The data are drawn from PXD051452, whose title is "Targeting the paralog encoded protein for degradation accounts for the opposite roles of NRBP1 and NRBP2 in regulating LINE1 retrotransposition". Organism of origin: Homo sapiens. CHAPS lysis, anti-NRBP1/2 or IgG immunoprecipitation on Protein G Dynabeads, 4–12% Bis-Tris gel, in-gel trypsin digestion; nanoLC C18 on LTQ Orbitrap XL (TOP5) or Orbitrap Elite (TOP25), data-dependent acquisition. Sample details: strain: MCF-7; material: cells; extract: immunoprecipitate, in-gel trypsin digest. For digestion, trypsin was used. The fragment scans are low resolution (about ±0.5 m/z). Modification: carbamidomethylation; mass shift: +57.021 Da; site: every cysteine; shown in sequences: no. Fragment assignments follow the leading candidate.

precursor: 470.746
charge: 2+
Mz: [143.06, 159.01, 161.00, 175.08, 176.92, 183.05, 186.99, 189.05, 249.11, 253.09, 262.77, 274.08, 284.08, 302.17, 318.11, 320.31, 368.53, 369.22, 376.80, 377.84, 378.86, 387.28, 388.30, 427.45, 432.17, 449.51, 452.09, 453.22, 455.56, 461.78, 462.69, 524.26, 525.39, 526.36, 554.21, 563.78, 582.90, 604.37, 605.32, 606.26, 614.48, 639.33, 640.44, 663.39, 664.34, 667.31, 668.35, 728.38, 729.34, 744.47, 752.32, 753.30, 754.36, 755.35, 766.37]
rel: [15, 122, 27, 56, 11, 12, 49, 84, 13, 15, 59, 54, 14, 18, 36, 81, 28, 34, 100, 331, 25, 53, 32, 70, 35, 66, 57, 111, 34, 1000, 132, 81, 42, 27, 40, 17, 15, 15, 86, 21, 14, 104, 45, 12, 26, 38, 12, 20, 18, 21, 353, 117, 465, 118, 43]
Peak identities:
175.08 y1+
387.28 y3+
524.26 y4+
262.77 y4++
639.33 y5+
320.31 y5++
754.36 y6+
377.84 y6++
186.99 b2+
554.21 b5+
667.31 b6+
766.37 b7+
369.22 y3-H2O+
159.01 a2+
461.78 prec-H2O++
640.44 y5+ isotope
668.35 b6+ isotope
755.35 y6+ isotope
Possible sequences:
* SVDDHIVR: 0.99
PTMs: none
Formula: C39H65N13O14
Calculated monoisotopic mass: 939.4774 Da
Bond coverage: 6 of 7
From protein: Structural maintenance of chromosomes protein 5 (SMC5, Q8IY18)
Protein's organism: Homo sapiens
Measured neutral mass: 939.477 Da
Residues the ladder does not order: S1-V2